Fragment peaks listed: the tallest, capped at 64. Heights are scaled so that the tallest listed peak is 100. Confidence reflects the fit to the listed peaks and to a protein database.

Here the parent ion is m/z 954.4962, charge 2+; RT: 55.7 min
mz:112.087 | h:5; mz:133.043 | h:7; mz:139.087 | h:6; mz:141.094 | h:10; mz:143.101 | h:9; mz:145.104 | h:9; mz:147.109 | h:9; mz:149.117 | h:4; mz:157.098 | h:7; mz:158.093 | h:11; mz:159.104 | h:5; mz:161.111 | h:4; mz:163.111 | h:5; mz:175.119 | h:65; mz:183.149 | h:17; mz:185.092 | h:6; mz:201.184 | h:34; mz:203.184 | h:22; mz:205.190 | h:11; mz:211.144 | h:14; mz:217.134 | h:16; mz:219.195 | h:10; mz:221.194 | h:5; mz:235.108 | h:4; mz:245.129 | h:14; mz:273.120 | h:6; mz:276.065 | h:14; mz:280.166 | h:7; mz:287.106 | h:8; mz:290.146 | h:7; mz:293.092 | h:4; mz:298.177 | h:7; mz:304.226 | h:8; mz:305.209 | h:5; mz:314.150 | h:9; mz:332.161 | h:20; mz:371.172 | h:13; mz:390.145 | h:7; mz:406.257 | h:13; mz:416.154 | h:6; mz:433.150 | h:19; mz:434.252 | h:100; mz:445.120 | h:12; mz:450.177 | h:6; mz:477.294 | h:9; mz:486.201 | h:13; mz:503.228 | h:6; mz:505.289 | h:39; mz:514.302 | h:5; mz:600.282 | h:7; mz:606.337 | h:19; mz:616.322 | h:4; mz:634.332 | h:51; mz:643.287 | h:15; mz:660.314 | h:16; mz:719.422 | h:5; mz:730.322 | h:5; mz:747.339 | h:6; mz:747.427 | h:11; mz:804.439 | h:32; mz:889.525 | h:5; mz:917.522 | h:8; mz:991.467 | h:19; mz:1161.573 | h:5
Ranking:
1. (+304.21)-EAELGLPFSPLC(+57.02)DR, almost certain, 99%
PTMs: an iTRAQ 8-plex tag on the N-terminus and carbamidomethylation on C12
Elemental formula: C77[13C]7H134N21[15N]O26S
Error: +0.7 ppm
Share of listed intensity explained: 76%
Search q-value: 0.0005
Residues whose order the peaks leave open: P7-F8, P10-L11
Ion assignments: 112.087 [imm R-NH3] | 133.043 [imm C(cam)] | 157.098 [internal-SP-CO] | 158.093 [y1-NH3] | 175.119 [y1] | 183.149 [internal-LP-CO] | 185.092 [internal-SP] | 211.144 [internal-LP] | 217.134 [internal-PF-CO] | 235.108 [internal-FS] | 245.129 [internal-PF] | 273.120 [y2-NH3] | 276.065 [internal-C(+57.02)D] | 280.166 [internal-SPL-H2O] | 290.146 [y2] | 298.177 [internal-SPL] | 305.209 [intact tag] | 314.150 [internal-PFS-H2O] | 332.161 [internal-PFS] | 371.172 [internal-PLC(+57.02)] | 406.257 [a1] | 433.150 [y3-NH3] | 434.252 [b1] | 450.177 [y3] | 477.294 [a2] | 486.201 [internal-PLC(+57.02)D] | 505.289 [b2] | 606.337 [a3] | 616.322 [b3-H2O] | 634.332 [b3] | 643.287 [y5-NH3] | 660.314 [y5] | 719.422 [a4] | 730.322 [y6-NH3] | 747.339 [y6] | 747.427 [b4] | 804.439 [b5] | 889.525 [a6] | 917.522 [b6] | 991.467 [y8] | 1161.573 [y10]

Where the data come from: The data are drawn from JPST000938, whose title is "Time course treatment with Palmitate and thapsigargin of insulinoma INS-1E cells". The material is from Rattus rattus. The sample: material: INS-1E insulinoma cells; strain: INS-1E. The sample was digested using trypsin. The instrument in this experiment was LTQ Orbitrap Velos; ions were fragmented by HCD.